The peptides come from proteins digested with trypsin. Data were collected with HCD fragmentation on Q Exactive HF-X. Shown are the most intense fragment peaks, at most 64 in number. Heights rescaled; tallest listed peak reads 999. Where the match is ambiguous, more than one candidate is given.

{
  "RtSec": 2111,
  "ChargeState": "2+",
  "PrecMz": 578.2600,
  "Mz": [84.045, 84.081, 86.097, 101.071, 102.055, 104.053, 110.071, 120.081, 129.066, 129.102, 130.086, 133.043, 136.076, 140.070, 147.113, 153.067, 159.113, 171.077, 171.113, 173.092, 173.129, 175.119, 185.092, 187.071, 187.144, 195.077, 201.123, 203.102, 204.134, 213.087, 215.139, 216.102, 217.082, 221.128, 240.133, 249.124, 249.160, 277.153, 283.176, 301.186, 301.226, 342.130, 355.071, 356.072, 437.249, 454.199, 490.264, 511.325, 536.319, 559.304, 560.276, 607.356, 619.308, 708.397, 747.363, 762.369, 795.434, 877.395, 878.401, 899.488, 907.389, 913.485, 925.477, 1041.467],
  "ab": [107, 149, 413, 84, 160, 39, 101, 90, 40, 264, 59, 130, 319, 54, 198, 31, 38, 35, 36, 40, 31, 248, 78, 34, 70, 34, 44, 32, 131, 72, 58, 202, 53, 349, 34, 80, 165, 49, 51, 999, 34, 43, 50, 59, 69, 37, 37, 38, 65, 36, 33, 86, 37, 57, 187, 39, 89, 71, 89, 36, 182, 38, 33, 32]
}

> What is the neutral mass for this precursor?
In daltons, 1154.505, from (m/z − 1.00728) × 2.

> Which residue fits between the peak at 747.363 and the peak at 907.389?
gap=160.026; residue=cysteine (C) with carbamidomethylation; residue mass=160.031

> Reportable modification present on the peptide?
Yes, the peptide is modified: carbamidomethylation on C3.

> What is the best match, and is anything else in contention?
{"TFC[+57.0215]GAESVER": "99%"}

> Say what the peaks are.
221.13 → a2
175.12 → y1
747.36 → y7
907.39 → y8
102.06 → immonium E
133.04 → immonium C(cam)
84.05 → immonium E-18
120.08 → immonium F
249.12 → b2
454.20 → y8^2
490.26 → y4
619.31 → y5

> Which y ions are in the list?
y1, y4, y5, y7 and y8.

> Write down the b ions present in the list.
b2.

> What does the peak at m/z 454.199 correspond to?
The peak at m/z 454.199 comes from y8^2, that is, the last 8 residues (CGAESVER), charge 2+.